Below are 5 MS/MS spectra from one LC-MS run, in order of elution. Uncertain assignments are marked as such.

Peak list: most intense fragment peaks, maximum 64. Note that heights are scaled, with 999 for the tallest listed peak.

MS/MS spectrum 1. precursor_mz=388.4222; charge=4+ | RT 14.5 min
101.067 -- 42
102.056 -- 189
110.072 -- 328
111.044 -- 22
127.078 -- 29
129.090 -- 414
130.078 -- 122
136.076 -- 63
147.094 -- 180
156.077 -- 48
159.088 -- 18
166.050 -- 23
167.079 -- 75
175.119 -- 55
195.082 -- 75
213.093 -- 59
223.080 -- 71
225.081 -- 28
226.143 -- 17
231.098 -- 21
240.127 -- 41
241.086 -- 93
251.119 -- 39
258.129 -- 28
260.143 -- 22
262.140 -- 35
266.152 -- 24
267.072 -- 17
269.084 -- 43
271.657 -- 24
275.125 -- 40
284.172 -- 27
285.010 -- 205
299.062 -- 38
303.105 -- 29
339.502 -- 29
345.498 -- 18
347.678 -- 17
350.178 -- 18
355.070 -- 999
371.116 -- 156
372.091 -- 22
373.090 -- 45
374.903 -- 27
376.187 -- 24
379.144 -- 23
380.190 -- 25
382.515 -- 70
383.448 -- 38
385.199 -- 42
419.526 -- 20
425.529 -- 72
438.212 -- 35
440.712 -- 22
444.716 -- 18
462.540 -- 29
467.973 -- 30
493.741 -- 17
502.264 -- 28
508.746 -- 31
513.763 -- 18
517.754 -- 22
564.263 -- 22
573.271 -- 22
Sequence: EEEEEKEEEKDK [80%] / something else [20%]
Assignments:
101.067 -- 42 unknown
102.056 -- 189 a1
110.072 -- 328 unknown
111.044 -- 22 unknown
127.078 -- 29 unknown
129.090 -- 414 unknown
130.078 -- 122 unknown
136.076 -- 63 unknown
147.094 -- 180 unknown
156.077 -- 48 unknown
159.088 -- 18 unknown
166.050 -- 23 unknown
167.079 -- 75 unknown
175.119 -- 55 unknown
195.082 -- 75 unknown
213.093 -- 59 unknown
223.080 -- 71 unknown
225.081 -- 28 unknown
226.143 -- 17 unknown
231.098 -- 21 a2
240.127 -- 41 unknown
241.086 -- 93 b2-H2O
251.119 -- 39 unknown
258.129 -- 28 unknown
260.143 -- 22 y4++
262.140 -- 35 y2
266.152 -- 24 unknown
267.072 -- 17 unknown
269.084 -- 43 unknown
271.657 -- 24 unknown
275.125 -- 40 unknown
284.172 -- 27 unknown
285.010 -- 205 unknown
299.062 -- 38 unknown
303.105 -- 29 unknown
339.502 -- 29 unknown
345.498 -- 18 y8+++
347.678 -- 17 unknown
350.178 -- 18 unknown
355.070 -- 999 unknown
371.116 -- 156 unknown
372.091 -- 22 unknown
373.090 -- 45 unknown
374.903 -- 27 unknown
376.187 -- 24 unknown
379.144 -- 23 b6-NH3++
380.190 -- 25 unknown
382.515 -- 70 unknown
383.448 -- 38 unknown
385.199 -- 42 unknown
419.526 -- 20 unknown
425.529 -- 72 unknown
438.212 -- 35 unknown
440.712 -- 22 unknown
444.716 -- 18 y7-NH3++
462.540 -- 29 unknown
467.973 -- 30 unknown
493.741 -- 17 unknown
502.264 -- 28 unknown
508.746 -- 31 y8-H2O++
513.763 -- 18 unknown
517.754 -- 22 y8++
564.263 -- 22 unknown
573.271 -- 22 y9-H2O++

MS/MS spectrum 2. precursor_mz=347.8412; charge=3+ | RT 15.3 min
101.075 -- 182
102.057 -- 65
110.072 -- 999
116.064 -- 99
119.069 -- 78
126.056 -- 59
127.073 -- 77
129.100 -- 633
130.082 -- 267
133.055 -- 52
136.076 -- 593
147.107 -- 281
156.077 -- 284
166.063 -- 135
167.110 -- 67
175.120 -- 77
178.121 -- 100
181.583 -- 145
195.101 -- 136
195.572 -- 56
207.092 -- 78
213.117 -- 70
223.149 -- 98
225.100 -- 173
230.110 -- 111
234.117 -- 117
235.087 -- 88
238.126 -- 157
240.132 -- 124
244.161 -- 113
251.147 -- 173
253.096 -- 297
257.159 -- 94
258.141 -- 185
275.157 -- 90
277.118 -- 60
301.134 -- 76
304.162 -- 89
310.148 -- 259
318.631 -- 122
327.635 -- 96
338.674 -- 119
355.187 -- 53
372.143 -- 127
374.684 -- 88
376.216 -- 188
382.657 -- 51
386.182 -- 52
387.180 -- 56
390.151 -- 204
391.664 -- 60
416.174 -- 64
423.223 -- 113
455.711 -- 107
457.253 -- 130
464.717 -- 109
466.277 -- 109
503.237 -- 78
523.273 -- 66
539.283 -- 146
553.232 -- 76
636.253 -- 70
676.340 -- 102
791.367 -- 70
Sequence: LHDWSVER [95%]
Precursor mass error: -2.1 ppm; Intensity explained: 23%; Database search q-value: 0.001
Assignments:
101.075 -- 182 unknown
102.057 -- 65 unknown
110.072 -- 999 imm(H)
116.064 -- 99 unknown
119.069 -- 78 unknown
126.056 -- 59 unknown
127.073 -- 77 unknown
129.100 -- 633 unknown
130.082 -- 267 unknown
133.055 -- 52 unknown
136.076 -- 593 unknown
147.107 -- 281 unknown
156.077 -- 284 unknown
166.063 -- 135 unknown
167.110 -- 67 unknown
175.120 -- 77 y1
178.121 -- 100 unknown
181.583 -- 145 unknown
195.101 -- 136 unknown
195.572 -- 56 unknown
207.092 -- 78 unknown
213.117 -- 70 unknown
223.149 -- 98 unknown
225.100 -- 173 unknown
230.110 -- 111 unknown
234.117 -- 117 unknown
235.087 -- 88 unknown
238.126 -- 157 unknown
240.132 -- 124 unknown
244.161 -- 113 unknown
251.147 -- 173 b2
253.096 -- 297 unknown
257.159 -- 94 unknown
258.141 -- 185 unknown
275.157 -- 90 unknown
277.118 -- 60 unknown
301.134 -- 76 unknown
304.162 -- 89 y2
310.148 -- 259 y7+++
318.631 -- 122 unknown
327.635 -- 96 unknown
338.674 -- 119 y5++
355.187 -- 53 unknown
372.143 -- 127 unknown
374.684 -- 88 unknown
376.216 -- 188 unknown
382.657 -- 51 unknown
386.182 -- 52 unknown
387.180 -- 56 y6-H2O++
390.151 -- 204 unknown
391.664 -- 60 unknown
416.174 -- 64 unknown
423.223 -- 113 unknown
455.711 -- 107 y7-H2O++
457.253 -- 130 unknown
464.717 -- 109 y7++
466.277 -- 109 unknown
503.237 -- 78 unknown
523.273 -- 66 unknown
539.283 -- 146 unknown
553.232 -- 76 unknown
636.253 -- 70 unknown
676.340 -- 102 y5
791.367 -- 70 y6

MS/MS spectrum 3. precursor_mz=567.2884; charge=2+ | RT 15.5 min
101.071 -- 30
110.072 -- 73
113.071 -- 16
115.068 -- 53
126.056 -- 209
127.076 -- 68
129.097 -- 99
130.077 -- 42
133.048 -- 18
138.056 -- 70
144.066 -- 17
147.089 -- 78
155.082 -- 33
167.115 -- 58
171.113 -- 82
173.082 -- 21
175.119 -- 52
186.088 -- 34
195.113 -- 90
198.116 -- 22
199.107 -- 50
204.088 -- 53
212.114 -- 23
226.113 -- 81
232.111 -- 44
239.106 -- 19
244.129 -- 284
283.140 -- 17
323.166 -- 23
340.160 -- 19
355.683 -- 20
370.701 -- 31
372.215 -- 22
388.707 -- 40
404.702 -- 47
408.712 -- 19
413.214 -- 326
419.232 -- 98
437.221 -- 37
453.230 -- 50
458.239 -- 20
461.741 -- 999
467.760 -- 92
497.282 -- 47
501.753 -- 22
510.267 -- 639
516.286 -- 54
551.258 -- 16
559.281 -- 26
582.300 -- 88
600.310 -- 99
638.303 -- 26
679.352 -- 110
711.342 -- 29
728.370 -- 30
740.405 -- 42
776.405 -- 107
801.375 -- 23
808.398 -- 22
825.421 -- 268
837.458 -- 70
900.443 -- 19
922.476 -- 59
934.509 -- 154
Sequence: GPGPPQGDPGVR [40%] / GPPGPQGDPGVR [35%] / something else [25%]
Assignments, assuming the first:
101.071 -- 30 imm(Q)
110.072 -- 73 unknown
113.071 -- 16 unknown
115.068 -- 53 unknown
126.056 -- 209 unknown
127.076 -- 68 unknown
129.097 -- 99 unknown
130.077 -- 42 unknown
133.048 -- 18 unknown
138.056 -- 70 unknown
144.066 -- 17 unknown
147.089 -- 78 unknown
155.082 -- 33 b2
167.115 -- 58 unknown
171.113 -- 82 unknown
173.082 -- 21 unknown
175.119 -- 52 y1
186.088 -- 34 unknown
195.113 -- 90 unknown
198.116 -- 22 unknown
199.107 -- 50 unknown
204.088 -- 53 unknown
212.114 -- 23 unknown
226.113 -- 81 unknown
232.111 -- 44 unknown
239.106 -- 19 unknown
244.129 -- 284 unknown
283.140 -- 17 internal PQG
323.166 -- 23 unknown
340.160 -- 19 unknown
355.683 -- 20 y7-H2O++
370.701 -- 31 unknown
372.215 -- 22 unknown
388.707 -- 40 unknown
404.702 -- 47 y8-NH3++
408.712 -- 19 unknown
413.214 -- 326 y8++
419.232 -- 98 unknown
437.221 -- 37 unknown
453.230 -- 50 y9-NH3++
458.239 -- 20 unknown
461.741 -- 999 y9++
467.760 -- 92 unknown
497.282 -- 47 unknown
501.753 -- 22 unknown
510.267 -- 639 unknown
516.286 -- 54 unknown
551.258 -- 16 unknown
559.281 -- 26 unknown
582.300 -- 88 y6-H2O
600.310 -- 99 y6
638.303 -- 26 unknown
679.352 -- 110 unknown
711.342 -- 29 y7-NH3
728.370 -- 30 y7
740.405 -- 42 unknown
776.405 -- 107 unknown
801.375 -- 23 unknown
808.398 -- 22 y8-NH3
825.421 -- 268 y8
837.458 -- 70 unknown
900.443 -- 19 unknown
922.476 -- 59 y9
934.509 -- 154 unknown

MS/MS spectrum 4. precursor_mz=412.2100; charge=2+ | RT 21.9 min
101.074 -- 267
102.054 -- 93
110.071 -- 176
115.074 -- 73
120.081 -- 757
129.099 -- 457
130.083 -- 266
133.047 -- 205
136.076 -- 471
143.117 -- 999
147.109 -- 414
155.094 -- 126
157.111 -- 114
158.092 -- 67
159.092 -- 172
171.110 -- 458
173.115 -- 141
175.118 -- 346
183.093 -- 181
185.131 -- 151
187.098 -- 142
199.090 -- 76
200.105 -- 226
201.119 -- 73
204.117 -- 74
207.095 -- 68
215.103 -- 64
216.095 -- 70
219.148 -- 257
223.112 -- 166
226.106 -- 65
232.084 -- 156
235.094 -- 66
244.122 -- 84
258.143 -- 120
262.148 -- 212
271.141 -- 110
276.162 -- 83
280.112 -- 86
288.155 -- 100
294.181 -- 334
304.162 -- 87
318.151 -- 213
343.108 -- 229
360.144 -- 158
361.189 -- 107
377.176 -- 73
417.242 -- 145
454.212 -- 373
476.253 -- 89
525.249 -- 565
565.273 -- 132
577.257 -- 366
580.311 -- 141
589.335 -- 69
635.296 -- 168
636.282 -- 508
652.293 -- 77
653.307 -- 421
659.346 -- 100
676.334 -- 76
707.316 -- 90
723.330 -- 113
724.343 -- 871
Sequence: VAQAC(+57.02)FK [99%]
Precursor mass error: -0.4 ppm; Intensity explained: 40%; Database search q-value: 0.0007
Assignments:
101.074 -- 267 unknown
102.054 -- 93 unknown
110.071 -- 176 unknown
115.074 -- 73 unknown
120.081 -- 757 imm(F)
129.099 -- 457 unknown
130.083 -- 266 unknown
133.047 -- 205 unknown
136.076 -- 471 unknown
143.117 -- 999 a2
147.109 -- 414 unknown
155.094 -- 126 unknown
157.111 -- 114 unknown
158.092 -- 67 unknown
159.092 -- 172 unknown
171.110 -- 458 b2
173.115 -- 141 unknown
175.118 -- 346 unknown
183.093 -- 181 unknown
185.131 -- 151 unknown
187.098 -- 142 unknown
199.090 -- 76 unknown
200.105 -- 226 unknown
201.119 -- 73 unknown
204.117 -- 74 unknown
207.095 -- 68 unknown
215.103 -- 64 unknown
216.095 -- 70 unknown
219.148 -- 257 unknown
223.112 -- 166 unknown
226.106 -- 65 unknown
232.084 -- 156 unknown
235.094 -- 66 unknown
244.122 -- 84 unknown
258.143 -- 120 unknown
262.148 -- 212 unknown
271.141 -- 110 internal AQA
276.162 -- 83 unknown
280.112 -- 86 unknown
288.155 -- 100 unknown
294.181 -- 334 y2
304.162 -- 87 unknown
318.151 -- 213 unknown
343.108 -- 229 unknown
360.144 -- 158 unknown
361.189 -- 107 unknown
377.176 -- 73 unknown
417.242 -- 145 unknown
454.212 -- 373 y3
476.253 -- 89 unknown
525.249 -- 565 y4
565.273 -- 132 unknown
577.257 -- 366 unknown
580.311 -- 141 unknown
589.335 -- 69 unknown
635.296 -- 168 unknown
636.282 -- 508 y5-NH3
652.293 -- 77 unknown
653.307 -- 421 y5
659.346 -- 100 unknown
676.334 -- 76 unknown
707.316 -- 90 y6-NH3
723.330 -- 113 unknown
724.343 -- 871 y6

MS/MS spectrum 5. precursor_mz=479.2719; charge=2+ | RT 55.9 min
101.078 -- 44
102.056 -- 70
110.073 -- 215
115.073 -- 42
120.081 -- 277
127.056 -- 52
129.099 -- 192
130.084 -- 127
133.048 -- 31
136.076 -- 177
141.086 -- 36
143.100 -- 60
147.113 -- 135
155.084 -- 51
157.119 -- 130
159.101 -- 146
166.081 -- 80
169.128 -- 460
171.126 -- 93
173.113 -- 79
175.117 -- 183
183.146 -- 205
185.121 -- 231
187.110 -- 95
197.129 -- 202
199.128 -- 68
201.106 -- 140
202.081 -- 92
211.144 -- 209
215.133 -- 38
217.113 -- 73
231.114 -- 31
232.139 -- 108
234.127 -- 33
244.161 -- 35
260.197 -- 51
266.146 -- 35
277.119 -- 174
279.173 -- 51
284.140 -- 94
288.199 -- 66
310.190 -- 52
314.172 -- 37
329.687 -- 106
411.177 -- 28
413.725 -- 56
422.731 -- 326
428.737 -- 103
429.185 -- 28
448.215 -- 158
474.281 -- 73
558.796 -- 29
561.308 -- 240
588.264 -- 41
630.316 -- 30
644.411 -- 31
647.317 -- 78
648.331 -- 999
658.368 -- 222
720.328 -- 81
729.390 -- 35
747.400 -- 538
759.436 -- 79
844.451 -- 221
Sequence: LPVSLSEGR [99%]
Precursor mass error: +0.2 ppm; Intensity explained: 38%; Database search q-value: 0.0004
Assignments:
101.078 -- 44 unknown
102.056 -- 70 imm(E)
110.073 -- 215 unknown
115.073 -- 42 unknown
120.081 -- 277 unknown
127.056 -- 52 unknown
129.099 -- 192 unknown
130.084 -- 127 unknown
133.048 -- 31 unknown
136.076 -- 177 unknown
141.086 -- 36 unknown
143.100 -- 60 unknown
147.113 -- 135 unknown
155.084 -- 51 unknown
157.119 -- 130 unknown
159.101 -- 146 unknown
166.081 -- 80 unknown
169.128 -- 460 unknown
171.126 -- 93 unknown
173.113 -- 79 unknown
175.117 -- 183 y1
183.146 -- 205 a2
185.121 -- 231 unknown
187.110 -- 95 unknown
197.129 -- 202 unknown
199.128 -- 68 unknown
201.106 -- 140 unknown
202.081 -- 92 unknown
211.144 -- 209 b2
215.133 -- 38 unknown
217.113 -- 73 unknown
231.114 -- 31 unknown
232.139 -- 108 y2
234.127 -- 33 unknown
244.161 -- 35 unknown
260.197 -- 51 unknown
266.146 -- 35 unknown
277.119 -- 174 unknown
279.173 -- 51 unknown
284.140 -- 94 unknown
288.199 -- 66 unknown
310.190 -- 52 unknown
314.172 -- 37 unknown
329.687 -- 106 unknown
411.177 -- 28 unknown
413.725 -- 56 y8-H2O++
422.731 -- 326 y8++
428.737 -- 103 unknown
429.185 -- 28 unknown
448.215 -- 158 y4
474.281 -- 73 unknown
558.796 -- 29 unknown
561.308 -- 240 unknown
588.264 -- 41 unknown
630.316 -- 30 y6-H2O
644.411 -- 31 unknown
647.317 -- 78 unknown
648.331 -- 999 y6
658.368 -- 222 unknown
720.328 -- 81 unknown
729.390 -- 35 y7-H2O
747.400 -- 538 y7
759.436 -- 79 unknown
844.451 -- 221 y8

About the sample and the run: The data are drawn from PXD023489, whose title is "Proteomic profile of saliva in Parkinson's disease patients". Organism: Homo sapiens. The study asks whether the salivary proteome differs between Parkinson's disease patients and age- and sex-matched healthy controls, as a potential source of biomarkers. Saliva from 24 patients and 15 controls was analysed by label-free LC-MS/MS, and upstream regulators were predicted. Saliva in urea buffer, reduced with TCEP, alkylated with IAA, SP3 bead cleanup, trypsin/Lys-C digestion; nanoAcquity BEH C18 nanoLC (160 min gradient) coupled to Q Exactive, data-dependent top-12, label-free. Sample details: material: saliva. Proteins were cut into peptides with trypsin. Data acquired on Q Exactive.